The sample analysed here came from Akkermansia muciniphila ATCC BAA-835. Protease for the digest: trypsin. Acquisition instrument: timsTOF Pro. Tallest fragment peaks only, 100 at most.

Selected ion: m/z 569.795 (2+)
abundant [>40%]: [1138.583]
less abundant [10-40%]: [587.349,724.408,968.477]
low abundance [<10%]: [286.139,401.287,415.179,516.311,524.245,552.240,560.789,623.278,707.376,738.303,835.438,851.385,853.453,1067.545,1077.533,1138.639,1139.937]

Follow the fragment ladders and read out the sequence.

The precursor m/z of 569.795 at charge 2+ translates to a neutral mass of 1137.575 Da.

The y ions, taken from the C-terminus, build up from water plus a proton (19.018):
y ion 401.287: +382.269 = a gap of unknown composition
y ion 516.311: +115.024 = D
y ion 587.349: +71.038 = A
y ion 724.408: +137.059 = H
y ion 853.453: +129.045 = E
y ion 968.477: +115.024 = D
y ion 1067.545: +99.068 = V
Last y -> MH+ (whole peptide): 71.04 = A

Reading the b ions from the N-terminus, with a proton (1.007) as the start:
b ion 286.139: +285.132 = possibly E + R, or V + W (order not shown)
b ion 415.179: +129.040 = E
b ion 552.240: +137.061 = H
b ion 623.278: +71.038 = A
b ion 738.303: +115.025 = D
b ion 851.385: +113.082 = L/I
(MH+ - H2O) less the final b ion: 269.19 = possibly L/I + R (order not shown)

That gives AVDEHADL<gap 269.19>; these steps do not settle the rest. I and L are not distinguished.

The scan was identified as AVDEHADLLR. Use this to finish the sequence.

269.19: LR, 269.185 by calculation
Whole peptide: calculated 1137.578 Da, measured 1137.575.

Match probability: 99%
Ion assignments:
1138.583 → parent
968.477 → y8
587.349 → y5
724.408 → y6
1067.545 → y9
853.453 → y7
516.311 → y4
552.240 → b5
401.287 → y3
835.438 → y7-H2O
738.303 → b7
524.245 → a5
286.139 → b3
560.789 → parent-H2O++
623.278 → b6
851.385 → b8
707.376 → y6-NH3
415.179 → b4